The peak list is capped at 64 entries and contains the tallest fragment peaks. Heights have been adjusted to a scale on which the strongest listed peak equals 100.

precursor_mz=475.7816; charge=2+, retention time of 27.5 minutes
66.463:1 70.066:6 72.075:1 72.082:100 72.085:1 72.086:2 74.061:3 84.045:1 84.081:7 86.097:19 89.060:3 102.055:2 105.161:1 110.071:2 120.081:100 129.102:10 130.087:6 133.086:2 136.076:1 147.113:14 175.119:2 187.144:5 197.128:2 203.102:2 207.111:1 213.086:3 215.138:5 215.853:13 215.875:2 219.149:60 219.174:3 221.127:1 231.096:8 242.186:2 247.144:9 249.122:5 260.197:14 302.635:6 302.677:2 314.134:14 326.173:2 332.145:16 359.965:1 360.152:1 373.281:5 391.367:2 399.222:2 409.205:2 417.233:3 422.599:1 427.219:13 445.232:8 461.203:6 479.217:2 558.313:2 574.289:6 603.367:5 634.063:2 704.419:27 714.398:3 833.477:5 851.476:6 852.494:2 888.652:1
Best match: VFTETIIK (99%)
Modified residues: none
Chemical formula: C45H75N9O13
Error: +0.2 ppm
Explained intensity: 81%
Bonds covered: 5 of 7
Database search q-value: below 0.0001
From protein: Calpain (EmuJ_000719700, A0A068YBR8)
Order not fixed by the main ion series: V1-F2, E4-T5
Fragment matches: Imm-V 72.082; Imm-T 74.061; Imm-E-H2O 84.045; Imm-K-NH3 84.081; Imm-L/I 86.097; Imm-E 102.055; Imm-F 120.081; y1-H2O 129.102; y1-NH3 130.087; y1 147.113; int TI-CO 187.144; int TI-H2O 197.128; int TE-CO 203.102; int TE-H2O 213.086; int TI 215.138; a2 219.149; int FT-CO 221.127; int TE 231.096; y2-H2O 242.186; b2 247.144; int FT 249.122; y2 260.197; int TET-H2O 314.134; int TET 332.145; y3 373.281; int TETI 445.232; int FTET 479.217; y5 603.367; y6 704.419; y7-H2O 833.477

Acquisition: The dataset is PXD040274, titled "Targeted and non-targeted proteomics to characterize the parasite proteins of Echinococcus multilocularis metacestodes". Biological source: Echinococcus multilocularis. Sample conditions: material: metacestode vesicle tissue; method: nanoLC C18, Q Exactive, data-dependent label-free. Cleaved with trypsin. These are HCD spectra.